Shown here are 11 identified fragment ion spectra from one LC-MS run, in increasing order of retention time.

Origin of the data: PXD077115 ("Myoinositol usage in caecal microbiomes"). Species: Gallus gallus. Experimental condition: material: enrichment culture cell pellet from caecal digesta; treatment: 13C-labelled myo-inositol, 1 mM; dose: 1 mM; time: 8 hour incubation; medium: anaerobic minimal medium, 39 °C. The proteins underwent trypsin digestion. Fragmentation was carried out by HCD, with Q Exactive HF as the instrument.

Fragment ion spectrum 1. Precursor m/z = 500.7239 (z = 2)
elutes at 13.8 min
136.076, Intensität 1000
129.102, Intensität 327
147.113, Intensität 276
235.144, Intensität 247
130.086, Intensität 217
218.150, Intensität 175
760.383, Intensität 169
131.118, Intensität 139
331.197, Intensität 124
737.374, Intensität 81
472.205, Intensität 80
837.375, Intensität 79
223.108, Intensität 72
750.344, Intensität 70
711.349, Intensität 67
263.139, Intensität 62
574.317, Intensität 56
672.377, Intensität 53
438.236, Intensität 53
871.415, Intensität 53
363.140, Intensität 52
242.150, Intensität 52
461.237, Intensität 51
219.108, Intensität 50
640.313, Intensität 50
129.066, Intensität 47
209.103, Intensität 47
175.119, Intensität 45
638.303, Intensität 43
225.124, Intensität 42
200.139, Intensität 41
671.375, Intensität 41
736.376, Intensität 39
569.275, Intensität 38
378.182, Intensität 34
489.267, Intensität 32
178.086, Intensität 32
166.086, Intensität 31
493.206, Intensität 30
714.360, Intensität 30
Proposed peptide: YSGSLDC[Carbamidomethyl]AK - 99%
Protein: Mitochondrial carnitine/acylcarnitine carrier protein (SLC25A20, A0A8V0ZFV5)
Annotation: 129.102 (y(1)-18), 130.086 (y(1)-17), 136.076 (immonium Y), 147.113 (y(1)), 200.139 (y(2)-18), 218.150 (y(2)), 223.108 (a(2)), 378.182 (y(3)), 493.206 (y(4)), 750.344 (y(7)), 837.375 (y(8))

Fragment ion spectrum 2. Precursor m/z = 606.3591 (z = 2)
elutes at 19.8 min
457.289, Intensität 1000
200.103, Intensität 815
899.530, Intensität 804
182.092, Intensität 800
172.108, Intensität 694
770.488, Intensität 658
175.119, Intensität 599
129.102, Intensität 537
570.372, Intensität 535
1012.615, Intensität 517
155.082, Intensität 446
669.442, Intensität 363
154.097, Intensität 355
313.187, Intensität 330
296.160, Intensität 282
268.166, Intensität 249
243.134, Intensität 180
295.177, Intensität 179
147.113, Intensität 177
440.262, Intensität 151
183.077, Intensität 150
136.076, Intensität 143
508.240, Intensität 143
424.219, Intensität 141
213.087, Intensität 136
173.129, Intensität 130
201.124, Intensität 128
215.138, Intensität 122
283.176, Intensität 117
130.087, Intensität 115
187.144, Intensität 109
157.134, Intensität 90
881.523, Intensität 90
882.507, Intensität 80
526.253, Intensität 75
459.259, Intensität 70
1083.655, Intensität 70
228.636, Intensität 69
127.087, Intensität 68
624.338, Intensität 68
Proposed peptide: QAIETVLPGKR - 99%
Protein: alpha-glucosidase (SI, A0A8V0X7U5)
Annotation: 127.087 (int PG-28), 155.082 (int PG), 172.108 (a(2)), 173.129 (int TV-28), 175.119 (y(1)), 182.092 (b(2)-18), 183.077 (b(2)-17), 200.103 (b(2)), 201.124 (int TV), 215.138 (int IE-28), 243.134 (int IE), 268.166 (int LPG), 283.176 (int PGK), 295.177 (b(3)-18), 296.160 (b(3)-17), 313.187 (b(3)), 424.219 (b(4)-18), 440.262 (y(4)-17), 457.289 (y(4)), 526.253 (b(5)-17), 570.372 (y(5)), 624.338 (b(6)-18), 669.442 (y(6)), 770.488 (y(7)), 881.523 (y(8)-18), 882.507 (y(8)-17), 899.530 (y(8)), 1012.615 (y(9)), 1083.655 (y(10))

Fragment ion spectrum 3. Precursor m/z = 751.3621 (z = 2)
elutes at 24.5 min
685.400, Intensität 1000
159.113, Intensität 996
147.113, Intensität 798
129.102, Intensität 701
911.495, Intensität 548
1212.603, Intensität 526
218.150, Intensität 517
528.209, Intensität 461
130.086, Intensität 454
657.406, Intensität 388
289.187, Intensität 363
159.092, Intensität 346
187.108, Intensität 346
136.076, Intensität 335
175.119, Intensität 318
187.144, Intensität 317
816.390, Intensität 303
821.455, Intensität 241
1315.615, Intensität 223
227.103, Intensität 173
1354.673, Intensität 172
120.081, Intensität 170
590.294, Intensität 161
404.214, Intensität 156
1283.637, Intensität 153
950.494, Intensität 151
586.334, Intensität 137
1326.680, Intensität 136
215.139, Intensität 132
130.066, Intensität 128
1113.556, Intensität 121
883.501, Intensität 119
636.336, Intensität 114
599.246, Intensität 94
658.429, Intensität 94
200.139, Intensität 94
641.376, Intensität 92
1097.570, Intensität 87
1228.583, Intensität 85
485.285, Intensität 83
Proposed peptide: SVSDYEGKLDNFK - 99%
Protein: Protein disulfide-isomerase (P4HB, P09102)
Annotation: 120.081 (immonium F), 129.102 (y(1)-18), 130.086 (y(1)-17), 136.076 (immonium Y), 147.113 (y(1)), 159.113 (a(2)), 187.108 (b(2)), 636.336 (y(5)), 821.455 (y(7)), 950.494 (y(8)), 1113.556 (y(9)), 1228.583 (y(10)), 1315.615 (y(11))

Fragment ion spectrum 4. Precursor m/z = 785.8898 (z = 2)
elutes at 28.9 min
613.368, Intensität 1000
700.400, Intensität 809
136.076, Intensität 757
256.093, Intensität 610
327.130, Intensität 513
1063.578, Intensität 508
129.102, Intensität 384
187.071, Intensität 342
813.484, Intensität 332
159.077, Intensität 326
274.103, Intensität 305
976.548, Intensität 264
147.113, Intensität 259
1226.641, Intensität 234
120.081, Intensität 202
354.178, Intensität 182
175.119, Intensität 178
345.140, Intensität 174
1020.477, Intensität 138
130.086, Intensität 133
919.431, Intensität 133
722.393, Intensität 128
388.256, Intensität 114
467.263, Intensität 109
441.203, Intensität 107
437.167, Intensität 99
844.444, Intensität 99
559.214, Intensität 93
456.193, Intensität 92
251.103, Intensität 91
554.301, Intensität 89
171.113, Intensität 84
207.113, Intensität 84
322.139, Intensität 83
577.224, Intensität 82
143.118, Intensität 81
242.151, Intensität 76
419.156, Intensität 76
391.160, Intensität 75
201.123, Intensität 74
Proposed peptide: DASAYSYISPGAQLK - 99%
Protein: Unconventional myosin-Id (MYO1D, A0A8V0ZQP1)
Annotation: 129.102 (y(1)-18), 130.086 (y(1)-17), 136.076 (immonium Y), 147.113 (y(1)), 159.077 (a(2)), 187.071 (b(2)), 201.123 (int IS), 242.151 (int QL), 251.103 (int YS), 256.093 (b(3)-18), 274.103 (b(3)), 322.139 (int SAY), 327.130 (b(4)-18), 345.140 (b(4)), 354.178 (int PGAQ), 388.256 (y(3)), 467.263 (int PGAQL), 577.224 (b(6)-18), 613.368 (y(6)), 700.400 (y(7)), 813.484 (y(8)), 976.548 (y(9)), 1063.578 (y(10)), 1226.641 (y(11))

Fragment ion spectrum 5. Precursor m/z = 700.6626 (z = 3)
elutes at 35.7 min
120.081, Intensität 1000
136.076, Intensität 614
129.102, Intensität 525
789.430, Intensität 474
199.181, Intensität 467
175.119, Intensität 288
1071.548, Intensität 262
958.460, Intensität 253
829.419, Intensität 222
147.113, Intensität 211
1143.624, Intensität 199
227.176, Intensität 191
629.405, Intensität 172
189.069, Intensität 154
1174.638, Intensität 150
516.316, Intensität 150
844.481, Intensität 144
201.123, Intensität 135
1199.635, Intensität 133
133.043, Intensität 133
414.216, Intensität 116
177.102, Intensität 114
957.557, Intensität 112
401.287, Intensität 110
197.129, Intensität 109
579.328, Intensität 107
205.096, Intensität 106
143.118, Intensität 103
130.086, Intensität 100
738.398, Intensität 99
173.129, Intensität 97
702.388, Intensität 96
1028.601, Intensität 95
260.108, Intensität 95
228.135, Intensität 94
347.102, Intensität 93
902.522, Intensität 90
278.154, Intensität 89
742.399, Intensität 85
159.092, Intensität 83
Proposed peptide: MGFGEDYTKLESYYIQR - 99%
Annotation: 120.081 (immonium F), 136.076 (immonium Y), 175.119 (y(1)), 189.069 (b(2)), 579.328 (y(4)), 742.399 (y(5)), 829.419 (y(6)), 958.460 (y(7)), 1071.548 (y(8)), 1199.635 (y(9))

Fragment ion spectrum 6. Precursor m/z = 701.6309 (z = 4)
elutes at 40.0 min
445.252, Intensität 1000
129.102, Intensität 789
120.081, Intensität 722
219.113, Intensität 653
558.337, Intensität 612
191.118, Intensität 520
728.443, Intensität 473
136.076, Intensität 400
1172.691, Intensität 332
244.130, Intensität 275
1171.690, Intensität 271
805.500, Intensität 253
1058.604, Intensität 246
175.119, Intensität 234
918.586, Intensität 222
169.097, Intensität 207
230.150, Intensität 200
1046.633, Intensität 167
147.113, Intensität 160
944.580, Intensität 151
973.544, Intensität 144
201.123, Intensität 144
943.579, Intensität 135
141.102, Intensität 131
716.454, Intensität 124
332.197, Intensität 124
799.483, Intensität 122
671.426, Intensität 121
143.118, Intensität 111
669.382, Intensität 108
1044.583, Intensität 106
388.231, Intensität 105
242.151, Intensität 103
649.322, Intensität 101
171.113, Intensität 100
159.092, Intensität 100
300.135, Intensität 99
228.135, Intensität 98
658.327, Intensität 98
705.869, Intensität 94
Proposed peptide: AFLPAMIASNHGHLVSIASSAGLIGVNR - 90%
Annotation: 120.081 (immonium F), 141.102 (int PA-28), 143.118 (int GL-28), 169.097 (int PA), 171.113 (int GL), 175.119 (y(1)), 191.118 (a(2)), 201.123 (int SI), 219.113 (b(2)), 242.151 (int AGL), 332.197 (b(3)), 388.231 (y(3)), 445.252 (y(4)), 558.337 (y(5)), 671.426 (y(6)), 728.443 (y(7)), 799.483 (y(8)), 973.544 (y(10)), 1044.583 (y(11))

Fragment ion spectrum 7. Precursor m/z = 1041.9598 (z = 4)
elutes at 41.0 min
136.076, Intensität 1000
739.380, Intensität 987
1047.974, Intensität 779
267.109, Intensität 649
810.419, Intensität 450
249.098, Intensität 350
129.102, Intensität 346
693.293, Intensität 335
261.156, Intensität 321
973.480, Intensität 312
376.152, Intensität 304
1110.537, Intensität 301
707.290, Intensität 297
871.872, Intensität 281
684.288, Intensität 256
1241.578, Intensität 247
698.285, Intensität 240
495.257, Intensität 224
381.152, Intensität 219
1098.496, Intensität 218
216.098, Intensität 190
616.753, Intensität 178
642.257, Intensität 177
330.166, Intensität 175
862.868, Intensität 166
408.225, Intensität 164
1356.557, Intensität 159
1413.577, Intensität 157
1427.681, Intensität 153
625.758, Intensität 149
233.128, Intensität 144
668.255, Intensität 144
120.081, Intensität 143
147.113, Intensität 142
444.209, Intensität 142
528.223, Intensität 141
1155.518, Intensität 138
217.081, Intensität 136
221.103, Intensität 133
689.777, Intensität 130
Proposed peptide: EHNFNKYDDSYITDLNTPYDYESVMHYAPFSFNK - 99%
Protein: Meprin A subunit (MEP1A, A0A8V0XT72)
Annotation: 120.081 (immonium F), 129.102 (y(1)-18), 136.076 (immonium Y), 147.113 (y(1)), 216.098 (int NT), 217.081 (int TD), 249.098 (b(2)-18), 261.156 (y(2)), 267.109 (b(2)), 330.166 (int ITD), 376.152 (int PYD), 381.152 (b(3)), 408.225 (y(3)), 444.209 (int TDLN), 495.257 (y(4)), 528.223 (b(4)), 616.753 (b(10)-18^2), 625.758 (b(10)^2), 642.257 (b(5)), 668.255 (int PYDYE), 698.285 (b(11)-18^2), 707.290 (b(11)^2), 739.380 (y(6)), 810.419 (y(7)), 862.868 (b(14)-18^2), 871.872 (b(14)^2), 973.480 (y(8)), 1047.974 (y(17)^2), 1098.496 (y(18)^2), 1110.537 (y(9)), 1155.518 (y(19)^2), 1241.578 (y(10)), 1413.577 (b(11)), 1427.681 (y(12))

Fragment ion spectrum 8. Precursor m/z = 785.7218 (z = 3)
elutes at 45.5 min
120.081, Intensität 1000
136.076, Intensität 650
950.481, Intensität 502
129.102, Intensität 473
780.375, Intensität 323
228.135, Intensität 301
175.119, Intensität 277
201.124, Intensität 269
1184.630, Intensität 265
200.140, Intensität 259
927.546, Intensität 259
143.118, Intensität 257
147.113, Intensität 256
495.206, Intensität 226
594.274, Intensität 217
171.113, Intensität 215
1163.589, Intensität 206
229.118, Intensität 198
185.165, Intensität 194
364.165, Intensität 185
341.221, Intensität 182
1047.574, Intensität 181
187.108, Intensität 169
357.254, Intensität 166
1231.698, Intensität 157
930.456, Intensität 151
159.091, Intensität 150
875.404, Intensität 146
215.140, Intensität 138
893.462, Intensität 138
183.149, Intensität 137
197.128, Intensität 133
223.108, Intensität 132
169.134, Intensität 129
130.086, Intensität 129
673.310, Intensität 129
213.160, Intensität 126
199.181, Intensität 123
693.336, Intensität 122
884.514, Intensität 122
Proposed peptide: VEAGSTC[Carbamidomethyl]AVFGLGGVGLSVVMGC[Carbamidomethyl]K - 90%
Annotation: 120.081 (immonium F), 129.102 (y(1)-18), 130.086 (y(1)-17), 143.118 (int AV-28), 147.113 (y(1)), 171.113 (int AV), 187.108 (int SV), 201.124 (a(2)), 228.135 (int GLG), 229.118 (b(2)), 364.165 (y(3)), 495.206 (y(4)), 594.274 (y(5)), 693.336 (y(6)), 780.375 (y(7)), 893.462 (y(8)), 950.481 (y(9)), 1163.589 (y(12))

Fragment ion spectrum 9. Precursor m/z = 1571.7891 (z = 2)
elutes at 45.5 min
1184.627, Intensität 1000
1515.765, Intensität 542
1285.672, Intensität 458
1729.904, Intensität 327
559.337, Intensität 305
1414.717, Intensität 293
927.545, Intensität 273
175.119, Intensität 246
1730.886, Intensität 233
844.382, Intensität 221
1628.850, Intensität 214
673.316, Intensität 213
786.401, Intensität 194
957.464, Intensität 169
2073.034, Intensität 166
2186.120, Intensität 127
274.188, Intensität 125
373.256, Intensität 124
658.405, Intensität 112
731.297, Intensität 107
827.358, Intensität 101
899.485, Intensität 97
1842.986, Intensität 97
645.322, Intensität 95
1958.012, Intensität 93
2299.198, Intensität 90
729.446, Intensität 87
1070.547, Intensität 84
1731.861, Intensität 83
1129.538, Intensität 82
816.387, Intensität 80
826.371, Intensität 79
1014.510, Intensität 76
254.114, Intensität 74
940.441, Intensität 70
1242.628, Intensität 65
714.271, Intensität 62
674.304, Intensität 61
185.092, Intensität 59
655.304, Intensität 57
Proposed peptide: GNPSSSSGGIIIDDITLTETPC[Carbamidomethyl]PTAVWVVR - 99%
Protein: Meprin A subunit (MEP1A, A0A8V0XT72)
Annotation: 175.119 (y(1)), 185.092 (int PS), 274.188 (y(2)), 373.256 (y(3)), 559.337 (y(4)), 658.405 (y(5)), 714.271 (b(9)-17), 729.446 (y(6)), 731.297 (b(9)), 816.387 (a(10)), 826.371 (b(10)-18), 827.358 (b(10)-17), 844.382 (b(10)), 927.545 (y(8)), 940.441 (b(11)-17), 957.464 (b(11)), 1070.547 (b(12)), 1184.627 (y(10)), 1285.672 (y(11)), 1414.717 (y(12)), 1515.765 (y(13)), 1628.850 (y(14)), 1729.904 (y(15)), 1842.986 (y(16)), 1958.012 (y(17)), 2073.034 (y(18)), 2186.120 (y(19)), 2299.198 (y(20))

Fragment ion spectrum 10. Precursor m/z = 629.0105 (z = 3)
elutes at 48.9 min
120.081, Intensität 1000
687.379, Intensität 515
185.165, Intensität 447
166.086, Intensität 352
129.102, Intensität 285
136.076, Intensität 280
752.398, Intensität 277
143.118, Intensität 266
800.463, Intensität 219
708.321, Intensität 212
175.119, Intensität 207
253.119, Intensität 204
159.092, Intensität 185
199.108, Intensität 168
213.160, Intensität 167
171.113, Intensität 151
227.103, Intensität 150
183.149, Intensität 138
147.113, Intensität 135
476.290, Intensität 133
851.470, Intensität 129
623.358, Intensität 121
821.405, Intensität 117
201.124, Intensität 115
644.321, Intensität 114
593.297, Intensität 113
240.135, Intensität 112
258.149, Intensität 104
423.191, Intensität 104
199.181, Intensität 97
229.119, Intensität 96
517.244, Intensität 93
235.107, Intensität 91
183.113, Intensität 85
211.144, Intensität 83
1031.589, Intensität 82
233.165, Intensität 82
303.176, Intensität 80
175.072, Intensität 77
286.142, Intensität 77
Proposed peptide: MSQVAPSLSALIGEVVGAR - 90%
Annotation: 175.119 (y(1)), 303.176 (y(3)), 517.244 (b(5)), 687.379 (y(7)), 800.463 (y(8))
Probably co-isolated: LVPPPLEFAVLDAVM[Oxidation]EK, 3+, precursor 628.68. Ions: 147.113 (y(1)), 213.160 (b(2)), 423.191 (y(3)), 593.297 (y(5)), 708.321 (y(6)), 821.405 (y(7))

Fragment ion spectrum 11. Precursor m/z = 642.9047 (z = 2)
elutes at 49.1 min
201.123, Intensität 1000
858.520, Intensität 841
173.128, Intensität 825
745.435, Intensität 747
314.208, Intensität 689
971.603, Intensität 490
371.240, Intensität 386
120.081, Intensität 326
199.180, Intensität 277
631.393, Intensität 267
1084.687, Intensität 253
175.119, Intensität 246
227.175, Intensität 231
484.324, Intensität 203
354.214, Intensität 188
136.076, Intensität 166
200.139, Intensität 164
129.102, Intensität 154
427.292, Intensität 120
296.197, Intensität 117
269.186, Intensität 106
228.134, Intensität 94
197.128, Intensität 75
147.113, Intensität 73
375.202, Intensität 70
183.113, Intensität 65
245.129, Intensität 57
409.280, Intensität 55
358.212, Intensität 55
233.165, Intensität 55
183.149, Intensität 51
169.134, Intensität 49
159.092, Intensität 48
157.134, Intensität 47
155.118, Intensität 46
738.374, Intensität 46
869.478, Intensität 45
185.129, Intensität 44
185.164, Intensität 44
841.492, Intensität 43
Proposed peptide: SLLLLNFLPVR - 99%
Protein: Zinc finger ZZ-type and EF-hand domain containing 1 (ZZEF1, A0A8V1AB20)
Annotation: 120.081 (immonium F), 169.134 (int PV-28), 173.128 (a(2)), 175.119 (y(1)), 183.113 (b(2)-18), 197.128 (int PV), 199.180 (int LL-28), 200.139 (int LN-28), 201.123 (b(2)), 227.175 (int LL), 228.134 (int LN), 296.197 (b(3)-18), 314.208 (b(3)), 354.214 (y(3)-17), 358.212 (int FLP), 371.240 (y(3)), 375.202 (int LNF), 409.280 (b(4)-18), 427.292 (b(4)), 484.324 (y(4)), 631.393 (y(5)), 745.435 (y(6)), 841.492 (y(7)-17), 858.520 (y(7)), 971.603 (y(8)), 1084.687 (y(9))